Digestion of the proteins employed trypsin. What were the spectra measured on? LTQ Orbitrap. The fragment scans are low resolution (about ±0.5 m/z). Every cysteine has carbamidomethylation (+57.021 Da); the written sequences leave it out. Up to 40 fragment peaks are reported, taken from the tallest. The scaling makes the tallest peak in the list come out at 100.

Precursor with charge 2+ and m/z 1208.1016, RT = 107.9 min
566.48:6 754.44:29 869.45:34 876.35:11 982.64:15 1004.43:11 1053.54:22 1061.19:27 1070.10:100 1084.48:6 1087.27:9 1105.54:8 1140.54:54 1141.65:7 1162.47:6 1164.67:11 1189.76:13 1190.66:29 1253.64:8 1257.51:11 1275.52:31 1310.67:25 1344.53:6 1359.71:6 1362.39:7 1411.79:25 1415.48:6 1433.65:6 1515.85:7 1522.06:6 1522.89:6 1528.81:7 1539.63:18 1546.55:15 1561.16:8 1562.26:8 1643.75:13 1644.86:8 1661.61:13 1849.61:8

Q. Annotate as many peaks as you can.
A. y5 at 566.48 | y7 at 754.44 | y8 at 869.45 | b7 at 876.35 | y9 at 982.64 | b8 at 1004.43 | y10 at 1053.54 | y20-H2O(2+) at 1061.19 | y20(2+) at 1070.10 | b9-H2O at 1087.27 | b9 at 1105.54 | y11 at 1140.54 | y11 M+1 at 1141.65 | b10 at 1162.47 | y12 at 1253.64 | b11-H2O at 1257.51 | b11 at 1275.52 | y13 at 1310.67 | b12-H2O at 1344.53 | b12 at 1362.39 | y14 at 1411.79 | b13-H2O at 1415.48 | b13 at 1433.65 | y15-NH3 at 1522.89 | b14-H2O at 1528.81 | y15 at 1539.63 | b14 at 1546.55 | b15-H2O at 1643.75 | b15 at 1661.61 | b17 at 1849.61

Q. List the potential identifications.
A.
* IYPEEMIQTGISAIDGMNSIAR(+6) (secure, 99%)

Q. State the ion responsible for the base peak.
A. The ion at m/z 1070.10 is y20(2+), corresponding to the last 20 residues (PEEMIQTGISAIDGMNSIAR), charge 2+.

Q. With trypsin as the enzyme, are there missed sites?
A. No missed sites.

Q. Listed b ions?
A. b7, b8, b9, b10, b11, b12, b13, b14, b15 and b17.